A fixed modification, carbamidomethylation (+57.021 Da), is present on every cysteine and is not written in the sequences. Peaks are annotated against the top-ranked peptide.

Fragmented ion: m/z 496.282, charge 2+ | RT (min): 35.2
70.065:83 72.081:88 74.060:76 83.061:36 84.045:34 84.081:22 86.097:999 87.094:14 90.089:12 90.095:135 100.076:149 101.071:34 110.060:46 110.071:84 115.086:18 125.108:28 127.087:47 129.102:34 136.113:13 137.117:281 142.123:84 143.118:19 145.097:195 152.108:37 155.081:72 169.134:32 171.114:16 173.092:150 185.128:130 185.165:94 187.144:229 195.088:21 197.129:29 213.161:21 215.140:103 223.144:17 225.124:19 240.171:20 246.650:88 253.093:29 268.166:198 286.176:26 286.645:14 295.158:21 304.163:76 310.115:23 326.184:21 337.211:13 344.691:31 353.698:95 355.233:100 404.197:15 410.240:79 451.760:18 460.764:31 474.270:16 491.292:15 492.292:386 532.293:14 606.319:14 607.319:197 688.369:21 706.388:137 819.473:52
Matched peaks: {"y1 +R(+10.01)": 185.13, "y3 +GI": 355.23, "y4 +H": 492.29, "y4²⁺": 246.65, "y5 +D": 607.32, "y5²⁺": 304.16, "y6 +V": 706.39, "y6²⁺": 353.70, "y7 +L": 819.47, "y7²⁺": 410.24, "y8²⁺ +T": 460.76, "b2 +AT": 173.09, "b3 +L": 286.18, "y5-H2O²⁺": 295.16, "y6-H2O²⁺": 344.69, "y8-H2O²⁺": 451.76, "b2-H2O": 155.08, "b3-H2O": 268.17, "a2": 145.10, "internal GI-CO": 143.12, "internal GI": 171.11, "internal LV-CO": 185.17, "internal TL-CO": 187.14, "internal HG": 195.09, "internal TL-H2O": 197.13, "internal LV": 213.16, "internal TL": 215.14, "internal DH": 253.09, "internal DHG": 310.12, "V immonium": 72.08, "T immonium": 74.06, "L/I immonium": 86.10, "H immonium": 110.07}
Suggested sequence: ATLVDHGIR(+10.01), secure
Molecular formula: C36[13C]6H72N10[15N]4O13 | Share of listed intensity explained: 74% | Bond coverage: 7 of 8 | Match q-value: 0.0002 | From protein: Acetyl-CoA carboxylase 1 (ACACA, Q13085) | Position in protein: 1317-1325 | Observed mass: 990.549 Da | Order not fixed by the main ion series: G7-I8

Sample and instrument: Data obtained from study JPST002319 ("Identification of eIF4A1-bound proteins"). The biological source of the sample is Homo sapiens. Conditions of this sample: strain: HEK293; material: cells; extract: streptavidin pulldown; silac mix: light naive cells vs heavy SBP-tagged eIF4A1-expressing cells. Protease: trypsin. The data come from Q Exactive.